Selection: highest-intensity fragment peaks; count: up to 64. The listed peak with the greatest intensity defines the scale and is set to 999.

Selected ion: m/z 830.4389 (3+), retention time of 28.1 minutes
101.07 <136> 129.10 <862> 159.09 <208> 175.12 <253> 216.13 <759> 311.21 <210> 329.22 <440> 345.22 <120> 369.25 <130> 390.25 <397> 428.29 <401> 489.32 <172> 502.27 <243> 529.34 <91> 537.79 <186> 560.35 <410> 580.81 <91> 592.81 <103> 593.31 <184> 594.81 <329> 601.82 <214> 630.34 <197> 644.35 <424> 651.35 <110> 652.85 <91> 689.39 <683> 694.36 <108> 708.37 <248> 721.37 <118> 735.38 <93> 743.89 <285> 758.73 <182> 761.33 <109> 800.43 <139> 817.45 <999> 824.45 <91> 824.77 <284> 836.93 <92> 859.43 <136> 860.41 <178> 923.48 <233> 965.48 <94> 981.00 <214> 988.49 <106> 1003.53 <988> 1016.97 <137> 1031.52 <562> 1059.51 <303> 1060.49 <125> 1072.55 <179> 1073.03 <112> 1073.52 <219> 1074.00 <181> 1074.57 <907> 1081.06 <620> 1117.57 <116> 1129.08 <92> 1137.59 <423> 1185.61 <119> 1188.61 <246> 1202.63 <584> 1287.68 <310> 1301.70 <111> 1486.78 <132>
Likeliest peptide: SKIVTDKSEEAVQAWQEAVSKR
Confidence in the match: high, 99%
PTMs: none; Mass error: +1.1 ppm; Intensity explained: 78%; Backbone bonds with an ion: 17 of 21; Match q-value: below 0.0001; Protein match: Uncharacterized protein (Amuc_1704, B2UMG6); Position in protein: 254-275; Taxon: Akkermansia muciniphila; Neutral mass: 2488.295 Da; Residues whose order the peaks leave open: S1-K2, S8-E10, S20-K21
Peak labels: 101.07: Q immonium | 159.09: W immonium | 175.12: y1 | 216.13: b2 | 311.21: b3-H2O | 329.22: b3 | 390.25: y3 | 428.29: b4 | 489.32: y4 | 502.27: y8++ | 529.34: b5 | 537.79: y9++ | 560.35: y5 | 592.81: y10-H2O++ | 593.31: y10-NH3++ | 594.81: b11++ | 601.82: y10++ | 651.35: y11++ | 689.39: y6 | 708.37: b13++ | 735.38: b14-NH3++ | 743.89: b14++ | 758.73: y20+++ | 800.43: y7-NH3 | 817.45: y7 | 824.77: prec-NH3+++ | 836.93: b15++ | 859.43: y15++ | 923.48: y16++ | 965.48: b17++ | 981.00: y17++ | 1003.53: y8 | 1031.52: y18++ | 1074.57: y9 | 1081.06: y19++ | 1117.57: b10 | 1129.08: y20-NH3++ | 1137.59: y20++ | 1185.61: y10-NH3 | 1188.61: b11 | 1202.63: y10 | 1287.68: b12 | 1301.70: y11 | 1486.78: b14

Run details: The material is from Akkermansia muciniphila ATCC BAA-835. Conditions of this sample: strain: MucT (ATCC BAA-835); material: cells; medium: basal medium; treatment: vehicle control; time: 12 h. The proteins had been digested by trypsin. Instrument and fragmentation method: Orbitrap Exploris 480, HCD.